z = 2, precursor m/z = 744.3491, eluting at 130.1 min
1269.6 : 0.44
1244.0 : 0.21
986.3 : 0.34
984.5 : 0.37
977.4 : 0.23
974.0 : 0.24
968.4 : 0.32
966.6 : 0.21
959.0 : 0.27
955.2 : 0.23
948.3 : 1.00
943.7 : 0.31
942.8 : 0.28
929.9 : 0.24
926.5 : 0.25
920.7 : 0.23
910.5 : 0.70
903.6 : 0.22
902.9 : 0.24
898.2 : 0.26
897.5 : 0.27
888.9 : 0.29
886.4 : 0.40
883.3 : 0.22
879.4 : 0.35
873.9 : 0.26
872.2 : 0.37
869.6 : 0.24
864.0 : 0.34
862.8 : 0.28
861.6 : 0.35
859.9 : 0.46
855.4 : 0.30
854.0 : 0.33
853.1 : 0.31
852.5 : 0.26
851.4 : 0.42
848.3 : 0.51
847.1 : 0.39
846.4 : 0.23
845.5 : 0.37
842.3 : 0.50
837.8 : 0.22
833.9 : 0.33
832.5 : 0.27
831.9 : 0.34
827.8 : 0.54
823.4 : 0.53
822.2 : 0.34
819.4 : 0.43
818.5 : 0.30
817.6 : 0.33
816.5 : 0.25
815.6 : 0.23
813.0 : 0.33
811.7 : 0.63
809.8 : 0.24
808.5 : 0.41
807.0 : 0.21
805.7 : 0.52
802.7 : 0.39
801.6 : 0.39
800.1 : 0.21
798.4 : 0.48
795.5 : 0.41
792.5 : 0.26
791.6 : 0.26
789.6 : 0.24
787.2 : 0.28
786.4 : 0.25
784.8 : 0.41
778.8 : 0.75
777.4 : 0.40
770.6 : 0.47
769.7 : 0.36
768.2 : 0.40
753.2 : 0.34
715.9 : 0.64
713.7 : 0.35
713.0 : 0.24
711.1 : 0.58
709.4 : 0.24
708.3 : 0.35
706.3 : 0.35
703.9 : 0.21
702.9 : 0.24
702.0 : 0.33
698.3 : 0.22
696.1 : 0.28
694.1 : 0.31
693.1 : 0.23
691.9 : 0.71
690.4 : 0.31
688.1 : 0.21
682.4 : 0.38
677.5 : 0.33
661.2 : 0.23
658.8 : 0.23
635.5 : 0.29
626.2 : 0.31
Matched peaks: 1269.6 = b11
Peptide candidates:
* DEATLFNETTFIS (prob. 0.45)

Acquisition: Sample source (organism): Schizosaccharomyces pombe OY26. Experimental condition: strain: oy26; material: whole cell lysate; extract: in-gel digest with AspN. Enzymatic digestion was performed using Asp-N. Recorded with CID fragmentation (instrument: LTQ Orbitrap Elite). Fragment tolerance: 0.5 m/z.